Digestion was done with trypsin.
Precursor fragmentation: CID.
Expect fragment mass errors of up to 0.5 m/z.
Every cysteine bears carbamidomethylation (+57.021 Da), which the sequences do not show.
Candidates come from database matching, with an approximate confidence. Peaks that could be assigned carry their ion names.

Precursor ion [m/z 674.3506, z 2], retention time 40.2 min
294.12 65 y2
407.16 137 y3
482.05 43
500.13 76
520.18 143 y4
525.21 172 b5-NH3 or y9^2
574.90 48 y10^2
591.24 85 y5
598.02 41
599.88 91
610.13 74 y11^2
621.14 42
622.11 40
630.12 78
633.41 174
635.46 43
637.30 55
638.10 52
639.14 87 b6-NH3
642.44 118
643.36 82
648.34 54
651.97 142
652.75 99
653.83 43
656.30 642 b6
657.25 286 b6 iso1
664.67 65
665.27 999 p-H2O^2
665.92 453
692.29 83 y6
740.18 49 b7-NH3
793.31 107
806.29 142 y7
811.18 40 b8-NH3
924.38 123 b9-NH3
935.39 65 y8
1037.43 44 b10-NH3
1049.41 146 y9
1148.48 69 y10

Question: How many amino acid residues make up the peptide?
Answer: Number of residues: 12.

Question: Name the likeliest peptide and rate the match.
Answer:
  QAVNENTALLM[+15.9949]K | secure

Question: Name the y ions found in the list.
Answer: y2, y3, y4, y5, y6, y7, y8, y9, y10 and y11.